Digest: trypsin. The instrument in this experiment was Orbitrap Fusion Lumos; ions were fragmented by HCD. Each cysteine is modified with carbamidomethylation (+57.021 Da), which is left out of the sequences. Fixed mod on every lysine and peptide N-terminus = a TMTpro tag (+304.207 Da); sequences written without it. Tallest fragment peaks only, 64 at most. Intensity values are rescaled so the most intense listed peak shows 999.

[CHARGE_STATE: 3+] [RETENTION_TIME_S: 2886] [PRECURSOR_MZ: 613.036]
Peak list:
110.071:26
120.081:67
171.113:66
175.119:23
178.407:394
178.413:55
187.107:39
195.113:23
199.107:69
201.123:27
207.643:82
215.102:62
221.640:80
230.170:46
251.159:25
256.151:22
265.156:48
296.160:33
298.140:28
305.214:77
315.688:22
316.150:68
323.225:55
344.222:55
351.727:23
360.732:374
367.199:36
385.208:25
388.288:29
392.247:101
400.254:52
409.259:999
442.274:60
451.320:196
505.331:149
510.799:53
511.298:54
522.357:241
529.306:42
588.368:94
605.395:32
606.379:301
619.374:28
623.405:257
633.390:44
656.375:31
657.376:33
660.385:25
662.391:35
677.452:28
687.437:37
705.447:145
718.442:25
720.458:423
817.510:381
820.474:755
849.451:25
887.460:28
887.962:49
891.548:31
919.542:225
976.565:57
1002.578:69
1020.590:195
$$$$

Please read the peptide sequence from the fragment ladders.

Precursor (3+) at m/z 613.036: neutral mass 1836.086 Da.

Starting from water plus a proton (19.018), the y series reads from the C-terminus:
y1 451.320: +432.302 = K(+304.21)
y2 522.357: +71.037 = A
y3 623.405: +101.048 = T
y4 720.458: +97.053 = P
y5 817.510: +97.052 = P
Spacing between the final y ion and MH+: 1019.58 = residues not identified by this step

b series from the N-terminal end, starting value H+ (1.007):
b1 392.247: +391.240 = S with the terminal +304.21
b2 505.331: +113.084 = L/I
b3 606.379: +101.048 = T
b4 705.447: +99.068 = V
b5 820.474: +115.027 = D
b6 919.542: +99.068 = V
b7 1020.590: +101.048 = T

The matching sequence is SLTVDVTPPTAK, which has a calculated mass of 1836.085 Da. The mass differences alone cannot distinguish L from I.

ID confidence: 0.99
Ion assignments: y1 at 451.320, y2 at 522.357, y3 at 623.405, y4 at 720.458, y4^2 at 360.732, y5 at 817.510, y5^2 at 409.259, b1 at 392.247, b2 at 505.331, b3 at 606.379, b4 at 705.447, b5 at 820.474, b6 at 919.542, b7 at 1020.590, y3-H2O at 605.395, y4-H2O^2 at 351.727, y5-H2O^2 at 400.254, b3-H2O at 588.368, b4-H2O at 687.437, b7-H2O at 1002.578, a4 at 677.452, a6 at 891.548, internal-TP-CO at 171.113, internal-VD-CO at 187.107, internal-PP at 195.113, internal-TP at 199.107, internal-TV at 201.123, internal-VD at 215.102, internal-TPP at 296.160, internal-TVD-H2O at 298.140, internal-TVD at 316.150, internal-PPTA at 367.199, cleaved tag at 305.214